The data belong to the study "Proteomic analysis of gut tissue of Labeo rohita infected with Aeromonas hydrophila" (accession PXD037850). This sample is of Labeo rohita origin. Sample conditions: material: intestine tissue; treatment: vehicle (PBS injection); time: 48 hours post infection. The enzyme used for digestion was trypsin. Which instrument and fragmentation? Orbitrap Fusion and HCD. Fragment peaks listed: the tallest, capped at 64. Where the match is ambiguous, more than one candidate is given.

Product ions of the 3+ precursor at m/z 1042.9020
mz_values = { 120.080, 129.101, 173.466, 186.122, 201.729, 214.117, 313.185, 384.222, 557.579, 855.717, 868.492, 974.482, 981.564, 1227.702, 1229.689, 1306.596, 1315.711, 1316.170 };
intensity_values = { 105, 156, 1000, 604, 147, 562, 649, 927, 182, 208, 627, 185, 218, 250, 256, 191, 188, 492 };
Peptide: NVVAIPDVTEATSGADFLVFVIPHQFIVK (0.60); or something unlisted (0.40)
Marked peaks:
- F immonium, 120.080
- y1-18, 129.101
- a2, 186.122
- b2, 214.117
- b3, 313.185
- b4, 384.222
- y7, 868.492
- y8, 981.564
- y10, 1227.702
- y24(2+), 1315.711